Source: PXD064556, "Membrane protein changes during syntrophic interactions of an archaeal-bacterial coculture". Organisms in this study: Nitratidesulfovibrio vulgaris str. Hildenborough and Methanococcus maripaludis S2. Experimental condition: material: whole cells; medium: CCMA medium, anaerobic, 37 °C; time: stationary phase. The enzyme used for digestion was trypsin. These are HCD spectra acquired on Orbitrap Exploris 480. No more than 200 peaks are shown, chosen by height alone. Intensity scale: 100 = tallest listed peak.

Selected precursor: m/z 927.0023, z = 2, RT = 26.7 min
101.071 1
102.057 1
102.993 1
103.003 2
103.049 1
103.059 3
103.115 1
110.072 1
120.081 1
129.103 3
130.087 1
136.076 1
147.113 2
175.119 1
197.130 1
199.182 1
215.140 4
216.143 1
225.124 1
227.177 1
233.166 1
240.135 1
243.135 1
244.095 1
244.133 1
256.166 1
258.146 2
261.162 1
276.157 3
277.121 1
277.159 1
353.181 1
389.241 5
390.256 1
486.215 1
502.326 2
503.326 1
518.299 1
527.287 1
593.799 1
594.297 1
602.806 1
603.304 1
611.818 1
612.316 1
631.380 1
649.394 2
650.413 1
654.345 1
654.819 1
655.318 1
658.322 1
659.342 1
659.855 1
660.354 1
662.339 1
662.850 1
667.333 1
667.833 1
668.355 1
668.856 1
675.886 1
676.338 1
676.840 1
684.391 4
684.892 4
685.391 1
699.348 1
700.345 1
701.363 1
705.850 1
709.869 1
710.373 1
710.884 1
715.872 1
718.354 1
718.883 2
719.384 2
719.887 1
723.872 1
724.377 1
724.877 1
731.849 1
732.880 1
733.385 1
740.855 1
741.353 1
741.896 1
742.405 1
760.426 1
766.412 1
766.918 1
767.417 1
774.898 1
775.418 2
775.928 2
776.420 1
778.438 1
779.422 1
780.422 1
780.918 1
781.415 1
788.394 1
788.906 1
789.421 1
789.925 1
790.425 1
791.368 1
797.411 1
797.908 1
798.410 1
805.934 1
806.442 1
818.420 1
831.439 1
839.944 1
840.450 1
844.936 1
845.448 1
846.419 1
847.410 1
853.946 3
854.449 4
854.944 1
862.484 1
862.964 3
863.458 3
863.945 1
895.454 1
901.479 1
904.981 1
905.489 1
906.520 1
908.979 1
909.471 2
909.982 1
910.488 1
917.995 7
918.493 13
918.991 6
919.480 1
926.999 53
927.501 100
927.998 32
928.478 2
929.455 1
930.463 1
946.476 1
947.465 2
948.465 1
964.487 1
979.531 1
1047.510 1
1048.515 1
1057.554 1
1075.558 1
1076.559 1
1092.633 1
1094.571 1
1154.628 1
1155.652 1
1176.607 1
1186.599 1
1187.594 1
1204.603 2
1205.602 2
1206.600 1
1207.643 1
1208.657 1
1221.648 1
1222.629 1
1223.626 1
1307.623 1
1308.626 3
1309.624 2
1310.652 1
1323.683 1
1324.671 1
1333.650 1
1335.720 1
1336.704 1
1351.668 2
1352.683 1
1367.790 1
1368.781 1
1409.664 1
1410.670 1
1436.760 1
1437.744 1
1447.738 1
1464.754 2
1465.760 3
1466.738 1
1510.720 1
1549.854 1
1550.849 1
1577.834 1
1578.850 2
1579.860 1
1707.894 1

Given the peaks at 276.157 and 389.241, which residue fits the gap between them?
The spacing of 113.084 matches leucine or isoleucine (L/I), whose residue mass is 113.084.

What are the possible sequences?
* EIQDGRFTKEFLLEK [very strong]

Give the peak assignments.
imm(Q): 101.071
a1: 102.057
imm(F): 120.081
y1-18: 129.103
y1-17: 130.087
y1: 147.113
internal LL-28: 199.182
a2: 215.140
a2+i: 216.143
b2-18: 225.124
internal LL: 227.177
internal FL-28: 233.166
b2: 243.135
internal QD: 244.095
y2-18: 258.146
internal FL: 261.162
y2: 276.157
internal EF: 277.121
y2+i: 277.159
b3-18: 353.181
y3: 389.241
y4: 502.326
y4+i: 503.326
internal KEFL: 518.299
b10-18^2: 593.799
b10-18^2+i: 594.297
b10^2: 602.806
b10^2+i: 603.304
y5-18: 631.380
y5: 649.394
b11-18^2: 667.333
b11-18^2+i: 667.833
b11^2: 676.338
b11^2+i: 676.840
y11^2: 684.391
y11^2+i: 684.892
y11^2+2i: 685.391
b6: 699.348
b6+i: 700.345
b12-18^2: 723.872
b12^2: 732.880
b12^2+i: 733.385
y6-18: 760.426
y6: 778.438
b13-18^2: 780.422
b13-17^2: 780.918
b13-17^2+i: 781.415
b13^2: 789.421
b13^2+i: 789.925
b13^2+2i: 790.425
y13^2: 805.934
y13^2+i: 806.442
a7: 818.420
b14-18^2: 844.936
b7: 846.419
b14^2: 853.946
b14^2+i: 854.449
b14^2+2i: 854.944
y14^2: 862.484
parent-18^2: 917.995
parent-17^2: 918.493
parent-17^2+i: 918.991
parent^2: 926.999
parent^2+i: 927.501
parent^2+2i: 927.998
b8-18: 929.455
b8-18+i: 930.463
b8: 947.465
b8+i: 948.465
b9-18: 1057.554
b9: 1075.558
b9+i: 1076.559
a10: 1176.607
b10-18: 1186.599
b10-18+i: 1187.594
b10: 1204.603
b10+i: 1205.602
b10+2i: 1206.600
a11: 1323.683
b11-18: 1333.650
b11: 1351.668
b11+i: 1352.683
a12: 1436.760
b12-17: 1447.738
b12: 1464.754
b12+i: 1465.760
a13: 1549.854
a13+i: 1550.849
b13: 1577.834
b13+i: 1578.850
b13+2i: 1579.860